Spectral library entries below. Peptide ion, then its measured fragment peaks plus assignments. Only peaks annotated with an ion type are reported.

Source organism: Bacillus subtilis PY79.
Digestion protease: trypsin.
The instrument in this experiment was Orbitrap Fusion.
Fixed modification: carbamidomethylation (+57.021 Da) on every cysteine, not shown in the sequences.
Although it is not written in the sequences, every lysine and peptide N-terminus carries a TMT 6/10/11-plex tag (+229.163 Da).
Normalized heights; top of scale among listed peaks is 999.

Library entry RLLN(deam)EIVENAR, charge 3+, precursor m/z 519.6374
-----
pk 230.171 999 (intact tag),
pk 727.467 940 (b_4+),
pk 856.512 616 (b_5+),
pk 175.119 390 (y_1+),
pk 588.312 380 (y_5+),
pk 969.601 306 (b_6+),
pk 830.440 282 (y_7+),
pk 489.243 238 (y_4+),
pk 839.485 220 (b_5-NH3+),
pk 710.443 207 (b_4-NH3+),
pk 1197.707 206 (b_8+),
pk 102.055 194 (Imm-E),
pk 1068.669 181 (b_7+),
pk 482.330 152 (b_2-NH3+),
pk 360.200 127 (y_3+),
pk 941.602 120 (a_6+),
pk 828.516 115 (a_5+),
pk 595.415 91 (b_3-NH3+),
pk 246.156 83 (y_2+)
-----
Match confidence: 0.98

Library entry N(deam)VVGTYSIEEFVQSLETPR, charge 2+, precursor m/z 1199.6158
-----
pk 345.198 999 (b_1+),
pk 230.171 515 (intact tag),
pk 444.267 220 (b_2+),
pk 136.076 201 (Imm-Y),
pk 120.081 170 (Imm-F),
pk 175.119 128 (y_1+),
pk 951.501 100 (b_7+),
pk 255.146 90 (y_2-NH3+),
pk 272.172 83 (y_2+),
pk 1076.576 81 (y_9+),
pk 543.335 80 (b_3+),
pk 315.167 75 (internal VQS),
pk 701.405 73 (b_5+),
pk 1205.614 59 (y_10+),
pk 933.490 58 (b_7-H2O+),
pk 373.220 58 (y_3+),
pk 864.467 58 (b_6+),
pk 600.358 54 (b_4+),
pk 702.381 45 (y_6+),
pk 673.410 44 (a_5+),
pk 1322.667 41 (b_10+),
pk 297.156 41 (internal VQS-H2O),
pk 1193.629 37 (b_9+),
pk 101.071 36 (Imm-Q),
pk 530.280 35 (y_9-NH3++),
pk 1334.668 33 (y_11+),
pk 515.339 32 (a_3+)
-----
Match confidence: 0.99